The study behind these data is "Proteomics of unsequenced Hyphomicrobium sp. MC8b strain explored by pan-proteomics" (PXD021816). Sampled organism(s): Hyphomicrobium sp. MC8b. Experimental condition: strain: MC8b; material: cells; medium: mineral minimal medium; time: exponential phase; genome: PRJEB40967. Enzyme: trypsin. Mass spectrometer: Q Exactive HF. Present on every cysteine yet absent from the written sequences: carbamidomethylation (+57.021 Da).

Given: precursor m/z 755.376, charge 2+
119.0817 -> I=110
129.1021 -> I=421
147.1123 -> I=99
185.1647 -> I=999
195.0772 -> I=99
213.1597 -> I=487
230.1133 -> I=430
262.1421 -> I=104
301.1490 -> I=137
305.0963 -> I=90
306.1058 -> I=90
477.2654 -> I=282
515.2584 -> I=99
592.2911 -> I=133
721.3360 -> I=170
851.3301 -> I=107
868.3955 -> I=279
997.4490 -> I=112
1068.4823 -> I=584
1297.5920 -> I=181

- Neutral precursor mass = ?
  1508.737 Da, where the mass equals 2 times (m/z − 1.00728).

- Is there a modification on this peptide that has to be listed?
  No, none.

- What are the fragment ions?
  147.1123 → y1 +K
262.1421 → y2 +D
477.2654 → y4 +SK
592.2911 → y5 +D
721.3360 → y6 +E
868.3955 → y7 +F
997.4490 → y8 +E
1068.4823 → y9 +A
1297.5920 → y11 +TQ
213.1597 → b2 +LV
129.1021 → y1-18
185.1647 → a2
230.1133 → internal-TQ
301.1490 → internal-TQA

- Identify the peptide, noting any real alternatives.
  {"LVTQAEFEDSKDK": 0.99}